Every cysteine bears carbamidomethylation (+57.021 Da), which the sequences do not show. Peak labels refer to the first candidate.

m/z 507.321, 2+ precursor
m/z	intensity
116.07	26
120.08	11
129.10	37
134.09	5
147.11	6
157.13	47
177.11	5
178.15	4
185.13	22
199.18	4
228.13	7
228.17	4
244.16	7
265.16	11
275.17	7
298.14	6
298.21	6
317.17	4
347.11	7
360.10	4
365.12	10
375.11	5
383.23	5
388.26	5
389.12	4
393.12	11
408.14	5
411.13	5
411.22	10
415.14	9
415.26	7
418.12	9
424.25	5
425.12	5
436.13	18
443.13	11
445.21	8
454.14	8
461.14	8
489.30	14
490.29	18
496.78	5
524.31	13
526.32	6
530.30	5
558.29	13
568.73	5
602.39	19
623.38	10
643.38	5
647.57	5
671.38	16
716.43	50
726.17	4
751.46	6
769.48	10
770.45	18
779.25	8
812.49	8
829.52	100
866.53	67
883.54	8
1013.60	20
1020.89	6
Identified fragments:
* 147.11 = y1 +K
* 275.17 = y2 +Q
* 388.26 = y3 +L
* 489.30 = y4 +T
* 602.39 = y5 +L
* 716.43 = y6 +N
* 829.52 = y7 +L
* 415.26 = y7^2
* 185.13 = b2 +AL
* 298.21 = b3 +L
* 129.10 = y1-H2O
* 812.49 = y7-NH3
* 157.13 = a2
Candidate: ALLNLTLQK, 0.99
Modified residues: none | Molecular formula: C46H84N12O13 | Calculated monoisotopic mass: 1012.6281 Da | Matched intensity: 40% | Cleavages seen: 7 of 8 | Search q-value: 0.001 | From protein: Nuclear pore complex protein Nup205 (NUP205, Q92621) | Protein's organism: Homo sapiens
Likely co-fragmented peptide: FPEAIIVKP (2+, m/z 507.31): y1 116.07, y2 244.16, b4 445.21, b5 558.29, b6 671.38, y7 769.48, b7 770.45, y8 866.53

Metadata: Species of origin: Homo sapiens. Measurement was carried out with no protease digestion. Instrument used: Orbitrap Fusion Lumos.